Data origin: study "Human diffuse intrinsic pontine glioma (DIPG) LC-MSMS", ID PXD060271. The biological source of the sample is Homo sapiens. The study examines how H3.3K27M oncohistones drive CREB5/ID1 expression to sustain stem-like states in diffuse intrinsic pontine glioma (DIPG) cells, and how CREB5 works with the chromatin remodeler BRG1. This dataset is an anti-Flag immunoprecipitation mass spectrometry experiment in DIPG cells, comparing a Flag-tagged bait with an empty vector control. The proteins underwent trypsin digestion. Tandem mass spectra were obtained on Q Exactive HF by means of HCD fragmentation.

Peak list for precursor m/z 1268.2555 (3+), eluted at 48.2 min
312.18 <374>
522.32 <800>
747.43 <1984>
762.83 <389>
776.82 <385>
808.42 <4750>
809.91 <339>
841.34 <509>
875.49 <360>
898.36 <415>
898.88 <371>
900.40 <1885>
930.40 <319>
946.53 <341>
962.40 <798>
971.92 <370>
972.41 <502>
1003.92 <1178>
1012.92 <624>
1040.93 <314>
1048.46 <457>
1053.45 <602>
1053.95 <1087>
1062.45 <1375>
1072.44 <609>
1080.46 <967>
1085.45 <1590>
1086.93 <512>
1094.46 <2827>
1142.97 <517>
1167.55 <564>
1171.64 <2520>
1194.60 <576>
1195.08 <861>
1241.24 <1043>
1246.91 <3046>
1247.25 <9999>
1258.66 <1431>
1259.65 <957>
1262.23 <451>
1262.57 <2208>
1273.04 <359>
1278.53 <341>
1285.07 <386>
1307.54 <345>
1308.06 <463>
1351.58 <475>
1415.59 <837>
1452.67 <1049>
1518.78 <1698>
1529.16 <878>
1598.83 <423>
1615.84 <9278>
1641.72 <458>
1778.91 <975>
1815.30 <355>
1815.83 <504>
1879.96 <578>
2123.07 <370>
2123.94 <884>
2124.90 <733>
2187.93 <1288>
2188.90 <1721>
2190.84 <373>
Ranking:
1. SSEPVREDSSGM[Oxidation]HHENQTYPPYSPQAQPQPIHR, probability 99%
Formula: C161H240N50O56S; Precursor error: +6.7 ppm; From protein: Tight junction protein 1 (TJP1, Q07157)
Peak identities: 312.18 is y_2, 522.32 is y_4, 747.43 is y_6, 875.49 is y_7, 946.53 is y_8, 1171.64 is y_10, 1258.66 is y_11, 1518.78 is y_13, 1615.84 is y_14, 808.42 is y_14^2+, 1778.91 is y_15, 1879.96 is y_16, 1194.60 is y_20^2+, 900.40 is b_8, 1278.53 is b_12, 1415.59 is b_13, 776.82 is b_14^2+, 841.34 is b_15^2+, 898.36 is b_16^2+, 962.40 is b_17^2+, 1012.92 is b_18^2+, 2187.93 is b_19, 1094.46 is b_19^2+, 1142.97 is b_20^2+, 1273.04 is b_22^2+, 1598.83 is y_14-NH3, 1351.58 is b_13-CH4SO, 1003.92 is b_18-H2O^2+, 1085.45 is b_19-H2O^2+, 1307.54 is b_23-H2O^2+, 1246.91 is prec-CH4SO^3+, 1262.23 is prec-H2O^3+, 1262.57 is prec-NH3^3+, 1247.25 is prec-CH4SO^3+ isotope